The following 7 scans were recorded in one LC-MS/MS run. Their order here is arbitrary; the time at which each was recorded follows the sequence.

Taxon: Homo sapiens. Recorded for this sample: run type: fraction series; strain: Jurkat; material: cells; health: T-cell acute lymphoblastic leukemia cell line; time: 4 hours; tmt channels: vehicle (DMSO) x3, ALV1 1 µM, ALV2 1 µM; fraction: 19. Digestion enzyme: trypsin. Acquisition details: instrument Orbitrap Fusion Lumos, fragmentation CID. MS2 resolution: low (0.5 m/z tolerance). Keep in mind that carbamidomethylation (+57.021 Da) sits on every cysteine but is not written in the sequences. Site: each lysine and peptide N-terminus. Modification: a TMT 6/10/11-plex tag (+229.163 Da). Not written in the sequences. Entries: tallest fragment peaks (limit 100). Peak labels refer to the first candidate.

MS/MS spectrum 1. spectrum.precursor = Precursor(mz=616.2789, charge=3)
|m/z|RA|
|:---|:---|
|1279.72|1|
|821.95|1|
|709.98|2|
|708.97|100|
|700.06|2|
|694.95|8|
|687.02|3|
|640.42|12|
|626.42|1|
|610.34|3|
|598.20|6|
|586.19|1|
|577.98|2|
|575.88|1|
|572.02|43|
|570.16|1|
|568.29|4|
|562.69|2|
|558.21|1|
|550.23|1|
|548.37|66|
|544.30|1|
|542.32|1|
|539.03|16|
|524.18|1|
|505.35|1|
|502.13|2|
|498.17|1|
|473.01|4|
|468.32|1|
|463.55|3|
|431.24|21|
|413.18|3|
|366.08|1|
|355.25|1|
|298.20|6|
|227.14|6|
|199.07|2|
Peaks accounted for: 431.24 is y4; 568.29 is y5 +H; 1279.72 is b8; 640.42 is b8²⁺; 708.97 is b9²⁺ +H; 473.01 is b9³⁺; 548.37 is b11³⁺ +PE; 572.02 is b12³⁺ +A; 700.06 is b9-H2O²⁺; 610.34 is p-H2O³⁺
Match: YCRPESQEHPEAD
Certainty: 0.99
Recorded at 13.0 min

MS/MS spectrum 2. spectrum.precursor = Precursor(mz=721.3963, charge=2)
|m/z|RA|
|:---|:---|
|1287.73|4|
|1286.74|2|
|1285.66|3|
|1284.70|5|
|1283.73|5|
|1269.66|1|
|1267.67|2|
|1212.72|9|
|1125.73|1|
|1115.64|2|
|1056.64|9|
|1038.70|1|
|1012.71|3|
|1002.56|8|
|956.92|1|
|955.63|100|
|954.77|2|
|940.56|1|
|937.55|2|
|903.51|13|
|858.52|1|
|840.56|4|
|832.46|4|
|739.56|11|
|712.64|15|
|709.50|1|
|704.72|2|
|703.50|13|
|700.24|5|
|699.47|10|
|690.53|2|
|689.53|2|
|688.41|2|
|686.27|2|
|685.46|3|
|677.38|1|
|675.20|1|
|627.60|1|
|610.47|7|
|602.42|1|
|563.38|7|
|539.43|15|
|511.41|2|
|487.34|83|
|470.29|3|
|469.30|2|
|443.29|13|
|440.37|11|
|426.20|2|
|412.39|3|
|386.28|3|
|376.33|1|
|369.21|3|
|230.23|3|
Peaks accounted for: 386.28 is y3 +PNR; 487.34 is y4 +T; 703.50 is y6 +TD; 832.46 is y7 +E; 903.51 is y8 +A; 1002.56 is y9 +V; 1115.64 is y10 +L; 440.37 is b2 +PL; 539.43 is b3 +V; 610.47 is b4 +A; 739.56 is b5 +E; 840.56 is b6 +T; 955.63 is b7 +D; 1056.64 is b8 +T; 1267.67 is b10 +PN; 369.21 is y3-NH3; 470.29 is y4-NH3; 685.46 is y6-H2O; 443.29 is y8-H2O²⁺; 937.55 is b7-H2O; 412.39 is a2; 511.41 is a3; 712.64 is p-H2O²⁺; 686.27 is y6-H2O M+1
Match: PLVAETDTPNR
Certainty: 0.99
Recorded at 45.9 min

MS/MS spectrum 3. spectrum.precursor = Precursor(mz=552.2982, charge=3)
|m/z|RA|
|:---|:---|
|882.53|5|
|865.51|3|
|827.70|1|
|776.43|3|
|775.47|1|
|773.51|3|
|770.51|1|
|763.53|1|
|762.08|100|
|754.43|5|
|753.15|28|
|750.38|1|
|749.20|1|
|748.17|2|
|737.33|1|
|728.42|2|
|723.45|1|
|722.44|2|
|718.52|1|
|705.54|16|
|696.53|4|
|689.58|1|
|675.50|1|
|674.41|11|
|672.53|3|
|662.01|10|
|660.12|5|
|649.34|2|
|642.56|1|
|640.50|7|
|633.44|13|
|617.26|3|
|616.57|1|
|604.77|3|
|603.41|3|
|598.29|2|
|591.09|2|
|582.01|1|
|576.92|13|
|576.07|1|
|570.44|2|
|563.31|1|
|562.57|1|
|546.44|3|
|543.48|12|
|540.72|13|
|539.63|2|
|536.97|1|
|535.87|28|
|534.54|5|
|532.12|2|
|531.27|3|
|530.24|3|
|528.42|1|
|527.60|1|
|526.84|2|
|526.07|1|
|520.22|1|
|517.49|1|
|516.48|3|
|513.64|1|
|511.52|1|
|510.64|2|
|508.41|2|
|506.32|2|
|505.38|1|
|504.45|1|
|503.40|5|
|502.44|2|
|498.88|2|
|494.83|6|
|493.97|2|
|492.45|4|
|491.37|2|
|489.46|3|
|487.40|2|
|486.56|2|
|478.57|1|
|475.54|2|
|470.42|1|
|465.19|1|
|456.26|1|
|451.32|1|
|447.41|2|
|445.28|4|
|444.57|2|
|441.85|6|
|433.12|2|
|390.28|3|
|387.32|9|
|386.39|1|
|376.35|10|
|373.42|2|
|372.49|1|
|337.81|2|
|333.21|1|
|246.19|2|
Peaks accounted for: 390.28 is y4; 503.40 is y5 +I; 640.50 is y6 +H; 754.43 is y7 +N; 882.53 is y8 +Q; 441.85 is y8²⁺; 491.37 is y9²⁺ +V; 526.84 is y10²⁺ +A; 603.41 is b3 +MIE; 674.41 is b4 +A; 773.51 is b5 +V; 387.32 is b5²⁺; 576.92 is b8²⁺ +QNH; 633.44 is b9²⁺ +I; 662.01 is b10²⁺ +G; 705.54 is b11²⁺ +S; 762.08 is b12²⁺ +L; 865.51 is y8-NH3; 753.15 is b12-H2O²⁺; 504.45 is y5 M+1; 675.50 is b4 M+1
Match: MIEAVQNHIGSLN
Certainty: 0.99
Recorded at 117.5 min

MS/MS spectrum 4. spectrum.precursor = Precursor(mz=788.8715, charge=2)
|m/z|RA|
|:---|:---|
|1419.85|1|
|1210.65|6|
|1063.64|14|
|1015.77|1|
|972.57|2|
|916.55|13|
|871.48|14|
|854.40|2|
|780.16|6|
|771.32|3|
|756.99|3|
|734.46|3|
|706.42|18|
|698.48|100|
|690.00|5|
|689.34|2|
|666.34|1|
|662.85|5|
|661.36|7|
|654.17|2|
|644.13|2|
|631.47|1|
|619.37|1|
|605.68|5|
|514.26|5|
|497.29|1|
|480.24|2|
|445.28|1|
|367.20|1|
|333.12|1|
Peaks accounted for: 367.20 is y3 +NAY; 514.26 is y4 +M(ox); 661.36 is y5 +F; 871.48 is y7 +PL; 706.42 is b4; 916.55 is b6 +PL; 1063.64 is b7 +F; 1210.65 is b8 +M(ox); 497.29 is y4-NH3; 689.34 is b4-NH3; 780.16 is p-H2O²⁺
Match: SQCTPLFM(ox)NAY
Certainty: 0.99
Recorded at 119.8 min

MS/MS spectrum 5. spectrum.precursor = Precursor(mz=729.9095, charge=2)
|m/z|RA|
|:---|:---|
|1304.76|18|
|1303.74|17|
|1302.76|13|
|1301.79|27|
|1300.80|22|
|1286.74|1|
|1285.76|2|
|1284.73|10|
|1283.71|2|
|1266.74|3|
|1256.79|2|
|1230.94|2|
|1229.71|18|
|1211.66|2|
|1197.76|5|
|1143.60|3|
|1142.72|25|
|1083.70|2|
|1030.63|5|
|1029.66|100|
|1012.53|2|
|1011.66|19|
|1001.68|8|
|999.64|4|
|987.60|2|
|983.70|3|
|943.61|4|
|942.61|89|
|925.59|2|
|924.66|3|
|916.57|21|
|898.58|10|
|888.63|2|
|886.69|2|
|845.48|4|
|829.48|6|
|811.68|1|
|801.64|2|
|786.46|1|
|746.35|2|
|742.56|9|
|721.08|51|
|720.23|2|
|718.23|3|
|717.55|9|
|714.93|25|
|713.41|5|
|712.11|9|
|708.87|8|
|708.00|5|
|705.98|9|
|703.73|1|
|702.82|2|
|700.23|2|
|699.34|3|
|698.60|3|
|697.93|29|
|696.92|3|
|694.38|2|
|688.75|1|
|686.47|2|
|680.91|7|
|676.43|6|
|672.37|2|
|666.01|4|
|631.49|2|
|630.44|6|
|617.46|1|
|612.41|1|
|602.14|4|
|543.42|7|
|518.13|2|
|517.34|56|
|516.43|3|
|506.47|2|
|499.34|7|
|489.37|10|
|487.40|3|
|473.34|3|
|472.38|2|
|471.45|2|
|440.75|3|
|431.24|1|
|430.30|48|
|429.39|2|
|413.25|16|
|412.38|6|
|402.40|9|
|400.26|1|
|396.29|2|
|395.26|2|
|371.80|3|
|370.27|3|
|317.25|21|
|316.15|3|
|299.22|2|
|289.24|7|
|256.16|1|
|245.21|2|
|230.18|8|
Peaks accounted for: 430.30 is y4; 543.42 is y5 +L; 630.44 is y6 +S; 717.55 is y7 +S; 845.48 is y8 +Q; 942.61 is y9 +P; 1142.72 is y11 +LS; 317.25 is b1 +S; 517.34 is b3 +LS; 742.56 is b5 +PQ; 829.48 is b6 +S; 916.57 is b7 +S; 1197.76 is b10 +LPA; 1284.73 is b11 +S; 413.25 is y4-NH3; 924.66 is y9-H2O; 499.34 is b3-H2O; 898.58 is b7-H2O; 1011.66 is b8-H2O; 1266.74 is b11-H2O; 289.24 is a1; 402.40 is a2; 489.37 is a3; 888.63 is a7; 1001.68 is a8; 1029.66 is y10 or b8; 721.08 is p-H2O²⁺; 431.24 is y4 M+1; 631.49 is y6 M+1; 943.61 is y9 M+1; 1143.60 is y11 M+1; 1285.76 is b11 M+1
Match: SLSPQSSLPASR
Certainty: 0.99
Recorded at 46.6 min

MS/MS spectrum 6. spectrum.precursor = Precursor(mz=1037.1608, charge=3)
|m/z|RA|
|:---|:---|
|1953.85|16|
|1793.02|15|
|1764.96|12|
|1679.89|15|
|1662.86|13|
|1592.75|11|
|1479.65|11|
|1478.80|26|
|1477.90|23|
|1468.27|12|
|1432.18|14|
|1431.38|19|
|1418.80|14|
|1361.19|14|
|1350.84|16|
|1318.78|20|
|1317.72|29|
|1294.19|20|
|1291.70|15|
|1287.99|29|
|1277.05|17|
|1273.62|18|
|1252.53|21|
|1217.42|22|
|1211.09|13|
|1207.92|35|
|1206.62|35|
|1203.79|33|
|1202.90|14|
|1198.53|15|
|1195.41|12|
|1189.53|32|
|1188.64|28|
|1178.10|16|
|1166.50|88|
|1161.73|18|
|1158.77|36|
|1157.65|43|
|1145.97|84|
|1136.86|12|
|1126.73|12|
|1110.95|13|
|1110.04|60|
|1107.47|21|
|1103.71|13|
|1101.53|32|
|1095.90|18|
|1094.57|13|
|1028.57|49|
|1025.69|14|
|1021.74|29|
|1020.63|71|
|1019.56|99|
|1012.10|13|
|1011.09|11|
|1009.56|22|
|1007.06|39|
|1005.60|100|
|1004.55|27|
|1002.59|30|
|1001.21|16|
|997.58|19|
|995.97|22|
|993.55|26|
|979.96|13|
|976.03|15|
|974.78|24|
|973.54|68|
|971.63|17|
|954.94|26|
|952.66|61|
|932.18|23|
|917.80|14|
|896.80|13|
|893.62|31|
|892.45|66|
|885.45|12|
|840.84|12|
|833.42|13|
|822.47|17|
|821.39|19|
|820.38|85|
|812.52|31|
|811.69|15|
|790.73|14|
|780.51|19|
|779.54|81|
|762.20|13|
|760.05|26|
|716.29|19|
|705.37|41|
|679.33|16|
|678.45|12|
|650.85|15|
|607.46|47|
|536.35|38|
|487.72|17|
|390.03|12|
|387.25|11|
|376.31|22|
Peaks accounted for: 376.31 is y1 +K; 536.35 is y2 +C; 607.46 is y3 +A; 678.45 is y4 +A; 779.54 is y5 +T; 892.45 is y6 +I; 1020.63 is y7 +Q; 1157.65 is y8 +H; 1317.72 is y9 +C; 952.66 is y15²⁺; 1145.97 is y19²⁺; 705.37 is b4; 820.38 is b5 +D; 1107.47 is b8 +SIS; 1206.62 is b9 +V; 1478.80 is b12 +SGQ; 1592.75 is b13 +N; 1679.89 is b14 +S; 1793.02 is b15 +L; 1166.50 is b19²⁺; 1287.99 is b22²⁺ +TAA; 1188.64 is b9-H2O; 840.84 is y21³⁺ or b14²⁺; 780.51 is y5 M+1; 821.39 is b5 M+1; 893.62 is y6 M+1; 1021.74 is y7 M+1; 1158.77 is y8 M+1; 1318.78 is y9 M+1; 1479.65 is b12 M+1
Match: CAEDDSISVSGQNSLCHQITAACK
Certainty: 0.99
Recorded at 90.2 min

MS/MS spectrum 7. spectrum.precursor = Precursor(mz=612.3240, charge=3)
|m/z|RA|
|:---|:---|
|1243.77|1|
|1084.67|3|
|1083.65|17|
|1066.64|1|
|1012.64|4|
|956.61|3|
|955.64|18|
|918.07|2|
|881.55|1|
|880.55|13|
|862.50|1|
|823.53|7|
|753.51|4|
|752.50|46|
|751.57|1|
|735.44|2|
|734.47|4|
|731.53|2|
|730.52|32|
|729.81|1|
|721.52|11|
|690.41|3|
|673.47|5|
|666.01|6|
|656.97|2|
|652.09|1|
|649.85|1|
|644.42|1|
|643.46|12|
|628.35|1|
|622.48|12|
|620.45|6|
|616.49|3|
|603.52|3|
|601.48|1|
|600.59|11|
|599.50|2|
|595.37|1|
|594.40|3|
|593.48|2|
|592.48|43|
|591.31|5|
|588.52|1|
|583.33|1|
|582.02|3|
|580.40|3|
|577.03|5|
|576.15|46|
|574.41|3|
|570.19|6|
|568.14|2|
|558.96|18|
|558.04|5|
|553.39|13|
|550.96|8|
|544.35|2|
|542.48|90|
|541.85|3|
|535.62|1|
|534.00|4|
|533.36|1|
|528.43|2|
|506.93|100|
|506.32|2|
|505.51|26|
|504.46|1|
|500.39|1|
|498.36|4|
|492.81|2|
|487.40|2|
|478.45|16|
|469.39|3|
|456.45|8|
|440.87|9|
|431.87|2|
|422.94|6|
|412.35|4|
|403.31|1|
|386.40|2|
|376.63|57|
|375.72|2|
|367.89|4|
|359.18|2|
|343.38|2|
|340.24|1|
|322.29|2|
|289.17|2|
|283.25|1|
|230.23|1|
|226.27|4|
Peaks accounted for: 505.51 is y2 +EK; 592.48 is y3 +S; 752.50 is y4 +C; 823.53 is y5 +A; 412.35 is y5²⁺; 880.55 is y6 +G; 440.87 is y6²⁺; 553.39 is y8²⁺ +PQ; 582.02 is y9²⁺ +G; 690.41 is y11²⁺ +CG; 456.45 is b2 +LL; 616.49 is b3 +C; 673.47 is b4 +G; 955.64 is b7 +GPQ; 478.45 is b7²⁺; 1012.64 is b8 +G; 506.93 is b8²⁺; 1083.65 is b9 +A; 542.48 is b9²⁺; 1243.77 is b10 +C; 622.48 is b10²⁺; 666.01 is b11²⁺ +S; 487.40 is y2-H2O; 574.41 is y3-H2O; 734.47 is y4-H2O; 431.87 is y6-H2O²⁺; 469.39 is b7-H2O²⁺; 721.52 is b12-H2O²⁺; 730.52 is b5 or b12²⁺; 506.32 is y2 M+1; 593.48 is y3 M+1; 735.44 is y4-H2O M+1; 753.51 is y4 M+1; 881.55 is y6 M+1; 956.61 is b7 M+1; 1084.67 is b9 M+1
Match: LLCGGPQGACSEK
Certainty: 0.99
Recorded at 70.9 min